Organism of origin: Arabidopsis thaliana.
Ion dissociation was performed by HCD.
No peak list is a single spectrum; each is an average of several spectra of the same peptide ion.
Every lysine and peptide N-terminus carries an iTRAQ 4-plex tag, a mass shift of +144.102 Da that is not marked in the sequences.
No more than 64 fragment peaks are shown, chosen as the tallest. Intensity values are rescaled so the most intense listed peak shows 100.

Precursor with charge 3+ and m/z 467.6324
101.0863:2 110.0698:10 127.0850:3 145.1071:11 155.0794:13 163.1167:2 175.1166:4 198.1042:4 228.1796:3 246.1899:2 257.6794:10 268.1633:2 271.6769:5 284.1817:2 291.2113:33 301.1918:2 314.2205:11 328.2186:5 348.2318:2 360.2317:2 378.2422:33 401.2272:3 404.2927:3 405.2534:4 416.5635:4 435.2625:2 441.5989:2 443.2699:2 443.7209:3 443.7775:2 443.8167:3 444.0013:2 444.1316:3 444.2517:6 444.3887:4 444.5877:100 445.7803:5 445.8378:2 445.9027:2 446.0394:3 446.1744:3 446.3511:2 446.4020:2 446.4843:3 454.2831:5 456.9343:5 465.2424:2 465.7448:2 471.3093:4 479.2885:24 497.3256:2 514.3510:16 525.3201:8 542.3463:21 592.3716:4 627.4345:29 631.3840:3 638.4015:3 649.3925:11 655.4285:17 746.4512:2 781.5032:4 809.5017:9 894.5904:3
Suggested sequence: RLGALPGLTSK (prob. 0.99)
Mods: only the fixed ones
Formula: C57[13C]6H113N17[15N]2O16
Calculated monoisotopic mass: 1399.8755 Da
Bond coverage: 8 of 10
Organism: Arabidopsis thaliana
Assigned peaks: 145.1071 is whole tag, 268.1633 is int LPG, 271.6769 is b(4)++, 291.2113 is y(1), 328.2186 is b(5)++, 360.2317 is y(2)-H2O, 378.2422 is y(2), 405.2534 is b(7)++, 454.2831 is b(3)-NH3, 471.3093 is b(3), 479.2885 is y(3), 514.3510 is a(4), 525.3201 is b(4)-NH3, 542.3463 is b(4), 592.3716 is y(4), 627.4345 is a(5), 631.3840 is y(5)-H2O, 638.4015 is b(5)-NH3, 649.3925 is y(5), 655.4285 is b(5), 746.4512 is y(6), 781.5032 is a(7), 809.5017 is b(7)